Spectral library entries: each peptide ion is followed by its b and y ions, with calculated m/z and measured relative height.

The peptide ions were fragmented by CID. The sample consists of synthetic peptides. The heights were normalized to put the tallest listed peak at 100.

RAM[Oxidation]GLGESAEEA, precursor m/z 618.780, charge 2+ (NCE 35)
219.098	3	y2
348.140	2	y3
375.181	2	b3
419.177	2	y4
432.202	2	b4
445.213	2	b9^2
506.209	5	y5
509.735	15	b10^2
545.286	9	b5
574.256	100	b11^2
602.308	2	b6
692.273	5	y7
731.350	12	b7
818.383	5	b8
862.379	2	y9
889.420	13	b9
1018.462	24	b10

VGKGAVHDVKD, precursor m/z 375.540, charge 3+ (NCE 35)
134.045	11	y1
157.097	5	b2
262.140	9	y2
285.192	4	b3
307.151	30	y5^2
325.193	41	b7^2
356.685	8	y6^2
361.208	33	y3
382.706	32	b8^2
392.203	2	y7^2
413.251	5	b5
420.714	42	y8^2
432.240	13	b9^2
476.235	35	y4
484.762	22	y9^2
496.288	31	b10^2
512.319	14	b6
513.272	100	y10^2
613.294	8	y5
649.378	1	b7
712.362	1	y6
764.405	7	b8
840.421	6	y8
863.473	7	b9

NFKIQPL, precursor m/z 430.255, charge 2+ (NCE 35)
229.155	100	y2
262.119	20	b2
316.182	2	b5^2
357.213	4	y3
364.708	24	b6^2
373.234	9	y6^2
390.214	4	b3
470.297	4	y4
503.298	5	b4
598.392	52	y5
631.356	91	b5
745.461	3	y6

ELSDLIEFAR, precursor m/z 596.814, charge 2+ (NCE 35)
175.119	1	y1
243.134	12	b2
246.156	8	y2
393.224	30	y3
445.193	2	b4
475.751	5	y8^2
522.267	100	y4
532.293	3	y9^2
558.277	10	b5
635.351	58	y5
671.361	10	b6
748.435	13	y6
800.404	4	b7
863.462	7	y7
947.472	2	b8
950.494	22	y8
1018.509	2	b9

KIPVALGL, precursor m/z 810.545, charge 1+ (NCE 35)
373.245	3	y4
438.307	14	b4
509.345	8	b5
569.366	100	y6
622.429	30	b6
679.450	15	b7
682.450	11	y7

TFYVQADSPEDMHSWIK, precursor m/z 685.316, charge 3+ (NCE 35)
249.123	6	b2
412.187	7	b3
511.255	3	b4
571.769	1	y9^2
615.285	7	y10^2
639.314	2	b5
672.798	8	y11^2
708.317	14	y12^2
710.351	1	b6
772.346	24	y13^2
821.880	28	y14^2
825.378	1	b7
903.412	100	y15^2
976.946	1	y16^2
1229.562	1	y10